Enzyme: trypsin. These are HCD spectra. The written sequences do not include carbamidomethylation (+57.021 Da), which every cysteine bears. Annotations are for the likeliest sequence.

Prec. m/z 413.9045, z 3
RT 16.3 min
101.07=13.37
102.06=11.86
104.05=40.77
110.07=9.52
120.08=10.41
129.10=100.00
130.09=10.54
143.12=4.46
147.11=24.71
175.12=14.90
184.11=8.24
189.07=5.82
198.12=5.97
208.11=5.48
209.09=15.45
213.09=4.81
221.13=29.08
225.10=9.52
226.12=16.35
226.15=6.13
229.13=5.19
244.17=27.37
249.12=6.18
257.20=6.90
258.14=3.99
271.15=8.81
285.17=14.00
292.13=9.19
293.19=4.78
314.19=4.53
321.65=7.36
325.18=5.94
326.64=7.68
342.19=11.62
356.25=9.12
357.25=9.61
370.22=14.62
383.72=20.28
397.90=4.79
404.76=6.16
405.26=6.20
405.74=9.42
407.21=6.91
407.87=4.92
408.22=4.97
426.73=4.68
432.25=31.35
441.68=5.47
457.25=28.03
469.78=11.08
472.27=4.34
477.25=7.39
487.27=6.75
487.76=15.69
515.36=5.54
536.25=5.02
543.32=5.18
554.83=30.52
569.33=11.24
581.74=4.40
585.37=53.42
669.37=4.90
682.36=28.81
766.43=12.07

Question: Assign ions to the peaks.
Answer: imm. Q = 101.07; imm. M = 104.05; y1 = 175.12; b2 = 189.07; y4 2+ = 229.13; y2-H2O = 285.17; y3-H2O = 342.19; y10 3+ = 370.22; b7-NH3 2+ = 383.72; y7 2+ = 405.74; b8-NH3 2+ = 432.25; y4 = 457.25; y8 2+ = 469.78; y10 2+ = 554.83; y6 = 682.36; b7-NH3 = 766.43

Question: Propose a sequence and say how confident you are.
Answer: MGIKKPQPGQR
Chance of being right: 0.99